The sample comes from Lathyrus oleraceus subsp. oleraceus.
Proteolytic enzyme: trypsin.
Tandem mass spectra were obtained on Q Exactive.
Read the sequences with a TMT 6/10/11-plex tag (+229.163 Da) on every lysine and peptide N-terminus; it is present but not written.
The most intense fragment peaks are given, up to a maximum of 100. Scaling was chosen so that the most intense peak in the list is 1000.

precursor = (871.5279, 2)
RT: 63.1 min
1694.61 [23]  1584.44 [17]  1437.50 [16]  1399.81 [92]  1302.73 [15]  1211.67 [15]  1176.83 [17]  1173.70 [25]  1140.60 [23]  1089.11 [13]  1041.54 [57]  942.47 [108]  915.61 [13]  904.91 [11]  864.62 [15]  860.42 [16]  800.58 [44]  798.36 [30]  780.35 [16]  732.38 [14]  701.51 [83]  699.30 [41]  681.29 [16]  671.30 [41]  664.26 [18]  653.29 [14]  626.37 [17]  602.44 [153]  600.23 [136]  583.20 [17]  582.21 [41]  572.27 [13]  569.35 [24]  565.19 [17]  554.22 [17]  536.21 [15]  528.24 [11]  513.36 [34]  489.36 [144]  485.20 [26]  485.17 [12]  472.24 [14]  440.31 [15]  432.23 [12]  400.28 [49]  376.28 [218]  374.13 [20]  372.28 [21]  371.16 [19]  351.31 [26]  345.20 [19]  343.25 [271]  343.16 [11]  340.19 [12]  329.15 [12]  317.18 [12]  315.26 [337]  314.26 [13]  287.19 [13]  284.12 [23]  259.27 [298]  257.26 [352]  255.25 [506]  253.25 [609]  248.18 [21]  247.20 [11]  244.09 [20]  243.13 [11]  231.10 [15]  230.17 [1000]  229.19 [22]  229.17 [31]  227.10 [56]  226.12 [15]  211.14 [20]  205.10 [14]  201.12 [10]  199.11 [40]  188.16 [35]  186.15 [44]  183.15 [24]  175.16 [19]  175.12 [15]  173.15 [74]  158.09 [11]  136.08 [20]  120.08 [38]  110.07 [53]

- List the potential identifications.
  IPEGSNDVVLLK - 99%

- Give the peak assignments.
  y1 = 376.28, y2 = 489.36, y3 = 602.44, y4 = 701.51, y5 = 800.58, y6 = 915.61, y9 = 1173.70, y11 = 1399.81, b1 = 343.25, b2 = 440.31, b3 = 569.35, b4 = 626.37, b7 = 942.47, b8 = 1041.54, b9 = 1140.60, a1 = 315.26, internal PEG = 284.12, internal NDV = 329.15, internal PEGS = 371.16, internal GSND = 374.13, internal PEGSN = 485.20, internal PEGSND = 600.23, tag ion = 230.17

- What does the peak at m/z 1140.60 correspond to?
  m/z 1140.60 is assigned as b9, that is, the first 9 residues (IPEGSNDVV), charge 1+.

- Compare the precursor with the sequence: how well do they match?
  Error +1.2 ppm vs. calculated m/z 871.5268.

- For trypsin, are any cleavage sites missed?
  No, none.